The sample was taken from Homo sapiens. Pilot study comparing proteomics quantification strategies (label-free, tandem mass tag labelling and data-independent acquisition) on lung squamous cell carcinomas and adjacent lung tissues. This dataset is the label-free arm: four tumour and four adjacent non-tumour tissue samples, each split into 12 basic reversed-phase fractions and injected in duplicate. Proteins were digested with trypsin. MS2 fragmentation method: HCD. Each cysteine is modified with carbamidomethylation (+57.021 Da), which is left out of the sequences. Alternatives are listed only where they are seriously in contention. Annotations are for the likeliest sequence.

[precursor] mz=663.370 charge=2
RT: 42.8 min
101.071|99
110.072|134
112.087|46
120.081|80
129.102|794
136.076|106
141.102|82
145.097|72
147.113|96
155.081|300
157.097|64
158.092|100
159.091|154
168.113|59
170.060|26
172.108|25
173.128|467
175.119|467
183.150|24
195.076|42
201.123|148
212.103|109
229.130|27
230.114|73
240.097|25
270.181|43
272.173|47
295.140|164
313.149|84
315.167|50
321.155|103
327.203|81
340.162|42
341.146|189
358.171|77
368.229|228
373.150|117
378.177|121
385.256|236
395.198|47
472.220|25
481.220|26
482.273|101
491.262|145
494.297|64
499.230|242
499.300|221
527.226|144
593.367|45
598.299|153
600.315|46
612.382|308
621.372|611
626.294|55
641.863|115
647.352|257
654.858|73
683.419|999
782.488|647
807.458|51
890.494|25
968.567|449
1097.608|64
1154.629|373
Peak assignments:
y1 +R: 175.119
y3 +PL: 385.256
y4 +N: 499.300
y5 +L: 612.382
y6 +A: 683.419
y7 +V: 782.488
y8 +W: 968.567
y9 +E: 1097.608
y10 +G: 1154.629
b1 +[+43.0058]-K: 172.108
b2 +G: 229.130
b3 +E: 358.171
y1-NH3: 158.092
y3-NH3: 368.229
y4-NH3: 482.273
b2-NH3: 212.103
b3-H2O: 340.162
b3-NH3: 341.146
b4-NH3: 527.226
b5-NH3: 626.294
parent-NH3²⁺: 654.858
internal GEW: 373.150
internal GEWV: 472.220
imm. R-NH3: 112.087
imm. W: 159.091
First choice: [+43.0058]-KGEWVALNPLR
Est. probability: 0.99
Other possibilities: none close
Formula: C60H96N18O16
Calculated monoisotopic mass: 1324.7252 Da
Explained intensity: 50%
Organism: Homo sapiens